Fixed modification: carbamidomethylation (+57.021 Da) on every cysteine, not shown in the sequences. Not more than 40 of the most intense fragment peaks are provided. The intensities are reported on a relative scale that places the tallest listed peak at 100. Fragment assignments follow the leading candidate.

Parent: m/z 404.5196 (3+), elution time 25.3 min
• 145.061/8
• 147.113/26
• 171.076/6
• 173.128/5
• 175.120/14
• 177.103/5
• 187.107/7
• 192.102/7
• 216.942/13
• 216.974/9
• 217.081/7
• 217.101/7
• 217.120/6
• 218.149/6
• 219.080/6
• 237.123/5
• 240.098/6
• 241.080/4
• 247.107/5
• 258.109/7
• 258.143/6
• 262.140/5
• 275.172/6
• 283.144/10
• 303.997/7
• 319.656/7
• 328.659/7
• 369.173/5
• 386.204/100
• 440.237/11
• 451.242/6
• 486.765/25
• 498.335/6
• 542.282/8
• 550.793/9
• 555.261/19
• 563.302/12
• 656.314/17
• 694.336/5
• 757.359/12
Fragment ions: 175.120 is y1, 440.237 is y4, 555.261 is y5, 656.314 is y6, 328.659 is y6++, 757.359 is y7, 145.061 is b2, 319.656 is y6-H2O++
Peptide matches: {"SGFYTTN[Deamidated]GHAR": "99%"}
PTMs: deamidation on N7
Monoisotopic mass: 1210.5367 Da
Error: +0.2 ppm
Bond coverage: 6 of 10
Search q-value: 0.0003
Organism: Bos taurus
Measured neutral mass: 1210.537 Da

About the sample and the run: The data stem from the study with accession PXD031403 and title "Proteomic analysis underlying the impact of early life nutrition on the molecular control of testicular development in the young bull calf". Sample origin: Bos taurus. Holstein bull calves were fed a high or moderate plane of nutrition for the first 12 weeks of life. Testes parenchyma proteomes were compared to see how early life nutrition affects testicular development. Recorded for this sample: material: testes parenchyma. Digest: trypsin. Measured on Q Exactive (HCD).